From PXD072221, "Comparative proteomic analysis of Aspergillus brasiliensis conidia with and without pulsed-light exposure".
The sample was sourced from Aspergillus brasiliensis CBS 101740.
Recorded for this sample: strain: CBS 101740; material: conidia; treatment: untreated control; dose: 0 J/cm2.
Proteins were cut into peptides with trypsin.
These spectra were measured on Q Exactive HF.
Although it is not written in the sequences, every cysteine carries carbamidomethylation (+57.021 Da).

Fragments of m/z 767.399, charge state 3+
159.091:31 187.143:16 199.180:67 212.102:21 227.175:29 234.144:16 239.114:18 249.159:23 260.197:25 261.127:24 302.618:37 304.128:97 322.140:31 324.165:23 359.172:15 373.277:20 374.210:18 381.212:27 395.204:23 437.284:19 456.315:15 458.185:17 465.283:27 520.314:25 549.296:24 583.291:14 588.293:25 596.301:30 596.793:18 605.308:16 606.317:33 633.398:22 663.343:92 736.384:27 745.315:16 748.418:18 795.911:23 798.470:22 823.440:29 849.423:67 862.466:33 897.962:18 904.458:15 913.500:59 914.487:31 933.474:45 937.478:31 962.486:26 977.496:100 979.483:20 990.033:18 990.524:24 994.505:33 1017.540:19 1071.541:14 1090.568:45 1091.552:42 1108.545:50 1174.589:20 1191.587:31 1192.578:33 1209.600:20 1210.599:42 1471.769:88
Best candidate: GTYLASVHPQGVQLWGGPAFSK (confidence 98%)
Calculated monoisotopic mass: 2299.1750 Da
Intensity explained: 40%
Backbone bonds with an ion: 12 of 21
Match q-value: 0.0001
Source protein: Eukaryotic translation initiation factor 3 subunit B (PRT1, A0A1L9UT52)
Residues: 206-227
Taxon: Aspergillus brasiliensis
Residues whose order the peaks leave open: G1-T2, S6-H8, P9-V12, Q13-L14, P18-A19, S21-K22
Marked peaks: 234.144 [y2]; 381.212 [y3]; 549.296 [y5]; 606.317 [y6]; 663.343 [y7]; 849.423 [y8]; 1090.568 [y10]; 1471.769 [y14]; 736.384 [y14^2]; 897.962 [y17^2]; 933.474 [y18^2]; 990.033 [y19^2]; 1071.541 [y20^2]; 322.140 [b3]; 1210.599 [b12]; 795.911 [y15-18^2]; 304.128 [b3-18]; 212.102 [internal GGP]; 324.165 [internal SVH]; 395.204 [internal ASVH]; 159.091 [imm W]
Probably co-isolated: IITHPNFNGNTLDNDIM(ox)LIK (3+, m/z 767.06): 227.175 [b2]; 260.197 [y2]; 373.277 [y3]; 465.283 [b4]; 520.314 [y4]; 633.398 [y5]; 823.440 [b7]; 862.466 [y7]; 977.496 [y8]; 994.505 [b9]; 1108.545 [b10]; 1209.600 [b11]